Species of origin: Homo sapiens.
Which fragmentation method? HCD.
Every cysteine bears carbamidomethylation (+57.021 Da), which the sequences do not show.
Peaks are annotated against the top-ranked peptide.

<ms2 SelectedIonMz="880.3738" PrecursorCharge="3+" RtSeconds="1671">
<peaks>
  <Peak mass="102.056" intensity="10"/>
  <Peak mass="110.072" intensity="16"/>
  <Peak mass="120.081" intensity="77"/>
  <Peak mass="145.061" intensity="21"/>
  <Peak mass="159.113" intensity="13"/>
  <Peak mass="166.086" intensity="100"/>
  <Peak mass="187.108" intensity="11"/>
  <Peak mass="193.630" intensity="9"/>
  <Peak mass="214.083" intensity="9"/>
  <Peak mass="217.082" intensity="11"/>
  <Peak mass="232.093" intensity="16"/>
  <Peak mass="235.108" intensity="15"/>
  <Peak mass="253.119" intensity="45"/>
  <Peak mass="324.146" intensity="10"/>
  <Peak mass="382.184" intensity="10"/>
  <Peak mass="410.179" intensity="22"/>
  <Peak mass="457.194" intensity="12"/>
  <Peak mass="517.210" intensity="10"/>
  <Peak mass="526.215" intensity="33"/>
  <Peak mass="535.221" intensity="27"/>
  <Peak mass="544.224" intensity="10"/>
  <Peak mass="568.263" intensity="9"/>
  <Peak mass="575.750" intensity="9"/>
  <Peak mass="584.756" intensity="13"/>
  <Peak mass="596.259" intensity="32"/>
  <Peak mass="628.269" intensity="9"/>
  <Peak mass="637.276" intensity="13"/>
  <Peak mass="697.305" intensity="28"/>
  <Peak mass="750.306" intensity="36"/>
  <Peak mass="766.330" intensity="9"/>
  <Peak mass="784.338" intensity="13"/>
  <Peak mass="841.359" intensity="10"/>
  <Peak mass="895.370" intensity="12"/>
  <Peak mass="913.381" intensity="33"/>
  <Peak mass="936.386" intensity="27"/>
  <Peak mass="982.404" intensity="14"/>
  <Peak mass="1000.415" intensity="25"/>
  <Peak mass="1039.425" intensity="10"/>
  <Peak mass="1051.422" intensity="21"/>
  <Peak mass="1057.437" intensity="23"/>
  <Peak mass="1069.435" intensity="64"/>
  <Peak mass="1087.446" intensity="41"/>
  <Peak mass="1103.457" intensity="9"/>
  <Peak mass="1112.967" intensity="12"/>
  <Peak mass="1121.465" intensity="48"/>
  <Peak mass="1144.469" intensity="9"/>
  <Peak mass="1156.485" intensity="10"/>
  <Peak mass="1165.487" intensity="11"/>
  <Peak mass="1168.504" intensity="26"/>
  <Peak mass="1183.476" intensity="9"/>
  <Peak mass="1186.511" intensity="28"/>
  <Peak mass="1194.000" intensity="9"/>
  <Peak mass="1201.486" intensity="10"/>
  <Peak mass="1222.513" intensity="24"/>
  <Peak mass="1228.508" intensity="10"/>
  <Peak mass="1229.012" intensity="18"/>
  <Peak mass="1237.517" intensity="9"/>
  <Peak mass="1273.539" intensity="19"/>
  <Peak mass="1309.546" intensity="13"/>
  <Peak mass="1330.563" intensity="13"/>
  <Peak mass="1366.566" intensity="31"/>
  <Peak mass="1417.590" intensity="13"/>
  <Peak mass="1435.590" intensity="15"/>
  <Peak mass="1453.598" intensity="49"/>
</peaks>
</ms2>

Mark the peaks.
y1 +F = 166.086 | y2 +S = 253.119 | y5 +ESG = 526.215 | y7 +HS = 750.306 | y8 +W = 936.386 | y10 +GQ = 1121.465 | y11 +T = 1222.513 | y12 +S = 1309.546 | y13 +G = 1366.566 | y14 +S = 1453.598 | b2 +GS = 145.061 | b5 +AGH = 410.179 | b6 +W = 596.259 | b7 +T = 697.305 | b8 +S = 784.338 | b9 +E = 913.381 | b9++ = 457.194 | b10 +S = 1000.415 | b11 +S = 1087.446 | b11++ = 544.224 | b12 +V = 1186.511 | b13 +S = 1273.539 | b13++ = 637.276 | b14 +G = 1330.563 | b15 +S = 1417.590 | b23++ = 1165.487 | b24++ +G = 1194.000 | b25++ +S = 1237.517 | y2-H2O = 235.108 | y10-H2O = 1103.457 | y14-H2O = 1435.590 | b8-H2O = 766.330 | b9-H2O = 895.370 | b10-H2O = 982.404 | b11-H2O = 1069.435 | b11-H2O++ = 535.221 | b12-H2O = 1168.504 | b12-H2O++ = 584.756 | b13-H2O++ = 628.269 | b22-H2O++ = 1112.967 | b23-H2O++ = 1156.485 | b25-H2O++ = 1228.508 | b25-NH3++ = 1229.012 | a5 = 382.184 | a6 = 568.263 | internal SV-CO = 159.113 | internal SV = 187.108 | internal SGS-H2O = 214.083 | internal SE = 217.082 | internal SGS = 232.093 | internal HW = 324.146 | Imm-E = 102.056 | Imm-H = 110.072 | Imm-F = 120.081

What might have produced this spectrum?
1. GSAGHWTSESSVSGSTGQWHSESGSF | almost certain

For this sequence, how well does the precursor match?
Theoretical m/z = 880.3725, thus error = +1.5 ppm.

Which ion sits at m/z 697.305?
m/z 697.305 is labelled b7, which refers to the first 7 residues (GSAGHWT), charge 1+.

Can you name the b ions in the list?
b2, b5, b6, b7, b8, b9, b10, b11, b12, b13, b14, b15, b23, b24 and b25.

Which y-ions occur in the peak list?
y1, y2, y5, y7, y8, y10, y11, y12, y13 and y14.